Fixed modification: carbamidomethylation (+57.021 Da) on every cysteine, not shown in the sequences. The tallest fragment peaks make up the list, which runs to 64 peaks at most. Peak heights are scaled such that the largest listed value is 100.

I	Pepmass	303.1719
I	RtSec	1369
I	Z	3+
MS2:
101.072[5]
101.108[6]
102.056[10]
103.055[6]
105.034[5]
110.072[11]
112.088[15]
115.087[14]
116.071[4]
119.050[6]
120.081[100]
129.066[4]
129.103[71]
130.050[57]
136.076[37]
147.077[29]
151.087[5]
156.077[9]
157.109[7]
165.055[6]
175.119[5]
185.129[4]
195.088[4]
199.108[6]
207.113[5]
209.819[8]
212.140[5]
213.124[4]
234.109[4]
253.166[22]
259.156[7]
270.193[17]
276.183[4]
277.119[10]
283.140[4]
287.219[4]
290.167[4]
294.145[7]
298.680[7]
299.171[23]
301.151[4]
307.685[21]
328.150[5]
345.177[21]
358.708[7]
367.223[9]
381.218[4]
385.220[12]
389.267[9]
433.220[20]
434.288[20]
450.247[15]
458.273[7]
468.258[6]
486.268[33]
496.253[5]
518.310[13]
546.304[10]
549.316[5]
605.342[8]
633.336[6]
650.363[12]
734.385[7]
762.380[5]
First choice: KTDLRFQ
Estimated confidence: very high, 99%
Alternatives: none close
PTMs: none | Formula: C40H66N12O12 | Theoretical neutral mass: 906.4923 Da | Precursor mass error: +1.7 ppm | Explained intensity: 53% | Bond coverage: 4 of 6 | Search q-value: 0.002 | Precursor neutral mass: 906.494 Da | Cleavage: one end was not made by the enzyme
Fragment annotation: 101.07 is immonium Q, 101.11 is a1, 112.09 is immonium R-NH3, 120.08 is immonium F, 129.07 is y1-H2O, 130.05 is y1-NH3, 147.08 is y1, 212.14 is b2-H2O, 213.12 is b2-NH3, 270.19 is int. LR, 277.12 is y2-NH3, 294.15 is y2, 298.68 is b5-H2O++, 299.17 is b5-NH3++, 307.69 is b5++, 328.15 is b3-NH3, 345.18 is b3, 381.22 is b6++, 385.22 is int. DLR, 433.22 is y3-NH3, 450.25 is y3, 486.27 is int. TDLR, 546.30 is y4-NH3, 762.38 is y6-NH3

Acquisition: organism=Macrostomum lignano. Conditions of this sample: strain: DV1; material: tail tissue; extract: deglycosylated. The proteins were cleaved with Lys-N. The instrument in this experiment was Q Exactive; ions were fragmented by HCD.